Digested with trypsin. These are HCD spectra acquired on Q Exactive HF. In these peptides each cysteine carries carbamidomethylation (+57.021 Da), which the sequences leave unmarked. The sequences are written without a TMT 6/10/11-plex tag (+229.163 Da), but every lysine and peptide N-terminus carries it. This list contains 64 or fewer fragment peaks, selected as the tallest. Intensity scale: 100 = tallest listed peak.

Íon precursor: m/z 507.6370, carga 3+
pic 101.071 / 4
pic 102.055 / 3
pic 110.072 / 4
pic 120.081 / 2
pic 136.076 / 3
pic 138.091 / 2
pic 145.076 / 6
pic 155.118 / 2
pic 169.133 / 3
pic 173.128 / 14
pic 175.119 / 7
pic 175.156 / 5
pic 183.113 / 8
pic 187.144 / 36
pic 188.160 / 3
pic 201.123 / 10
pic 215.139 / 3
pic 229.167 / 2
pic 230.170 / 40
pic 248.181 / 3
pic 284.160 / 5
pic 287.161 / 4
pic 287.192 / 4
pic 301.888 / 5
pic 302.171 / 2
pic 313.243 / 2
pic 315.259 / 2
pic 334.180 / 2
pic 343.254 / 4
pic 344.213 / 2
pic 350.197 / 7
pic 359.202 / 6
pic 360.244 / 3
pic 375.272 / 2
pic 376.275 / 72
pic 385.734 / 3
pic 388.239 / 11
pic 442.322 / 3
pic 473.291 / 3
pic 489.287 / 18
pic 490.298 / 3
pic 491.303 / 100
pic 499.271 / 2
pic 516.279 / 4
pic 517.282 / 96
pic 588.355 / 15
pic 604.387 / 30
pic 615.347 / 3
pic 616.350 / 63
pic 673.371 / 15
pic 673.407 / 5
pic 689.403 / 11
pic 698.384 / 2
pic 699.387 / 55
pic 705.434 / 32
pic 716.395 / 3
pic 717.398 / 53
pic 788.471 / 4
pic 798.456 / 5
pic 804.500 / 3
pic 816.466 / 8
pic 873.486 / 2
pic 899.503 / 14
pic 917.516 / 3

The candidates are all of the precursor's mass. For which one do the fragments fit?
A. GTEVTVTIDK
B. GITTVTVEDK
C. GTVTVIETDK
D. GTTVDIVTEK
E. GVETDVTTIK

A. A count of matched b and y ions gives 12 for A, 3 for B, 5 for C, 7 for D and 3 for E.

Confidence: 99%
Peak identities: 102.055 -> imm(E), 173.128 -> internal VT-CO, 183.113 -> internal VT-H2O, 187.144 -> internal TI-CO, 201.123 -> internal VT, 215.139 -> internal TI, 230.170 -> tag ion, 284.160 -> internal TVT-H2O, 287.192 -> b(1), 302.171 -> internal TVT, 344.213 -> y(4)-H2O²⁺, 360.244 -> a(2), 376.275 -> y(1), 388.239 -> b(2), 473.291 -> y(2)-H2O, 489.287 -> a(3), 491.303 -> y(2), 499.271 -> b(3)-H2O, 517.282 -> b(3), 588.355 -> a(4), 604.387 -> y(3), 616.350 -> b(4), 689.403 -> a(5), 699.387 -> b(5)-H2O, 705.434 -> y(4), 717.398 -> b(5), 788.471 -> a(6), 798.456 -> b(6)-H2O, 804.500 -> y(5), 816.466 -> b(6), 899.503 -> b(7)-H2O, 917.516 -> b(7)